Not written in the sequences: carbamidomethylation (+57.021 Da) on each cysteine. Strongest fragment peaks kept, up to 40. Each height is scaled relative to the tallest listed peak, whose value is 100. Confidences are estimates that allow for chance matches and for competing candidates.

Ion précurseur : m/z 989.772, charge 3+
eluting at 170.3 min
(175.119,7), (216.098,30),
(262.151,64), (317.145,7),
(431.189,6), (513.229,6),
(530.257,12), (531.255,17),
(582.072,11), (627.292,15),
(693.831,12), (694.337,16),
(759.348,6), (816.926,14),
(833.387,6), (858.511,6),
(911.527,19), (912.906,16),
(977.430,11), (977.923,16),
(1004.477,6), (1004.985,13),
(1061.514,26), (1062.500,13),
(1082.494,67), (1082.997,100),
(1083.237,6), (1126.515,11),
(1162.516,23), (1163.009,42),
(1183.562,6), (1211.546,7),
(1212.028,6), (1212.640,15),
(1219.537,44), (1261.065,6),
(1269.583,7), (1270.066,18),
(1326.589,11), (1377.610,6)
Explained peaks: [(1082.997, "y18++ 13C"), (1082.494, "y18++"), (262.151, "y2"), (1219.537, "y20++"), (1163.009, "y19++ 13C"), (216.098, "b2"), (1061.514, "y9"), (1162.516, "y19++"), (531.255, "y9++"), (694.337, "y12++ 13C"), (912.906, "y15++"), (693.831, "y12++"), (530.257, "b5"), (977.430, "y16++"), (175.119, "y1"), (317.145, "b3"), (513.229, "b5-NH3"), (431.189, "b4"), (759.348, "y13++")]
Candidate peptides: {"TNTNVNCPIECFMPLDVQADRDDSR": "99%"}
Modified residues: only the fixed ones
Bond coverage: 13 of 24
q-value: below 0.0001
Source protein: Fibronectin (Fn1, P11276)
Residues: 2452-2476
Protein's organism: Mus musculus
Precursor neutral mass: 2966.294 Da

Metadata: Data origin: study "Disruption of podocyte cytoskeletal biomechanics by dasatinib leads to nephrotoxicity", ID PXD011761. The sample derives from Mus musculus. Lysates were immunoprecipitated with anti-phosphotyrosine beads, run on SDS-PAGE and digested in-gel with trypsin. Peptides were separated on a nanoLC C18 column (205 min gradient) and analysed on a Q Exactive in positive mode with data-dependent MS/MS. Conditions of this sample: strain: conditionally immortalized mouse podocyte line; material: differentiated podocytes (cultured cells); treatment: dasatinib; dose: 2 µM; time: 1 h treatment; extract: phosphotyrosine immunoprecipitation, in-gel trypsin digest. The proteins were cleaved with trypsin. Instrument = Q Exactive.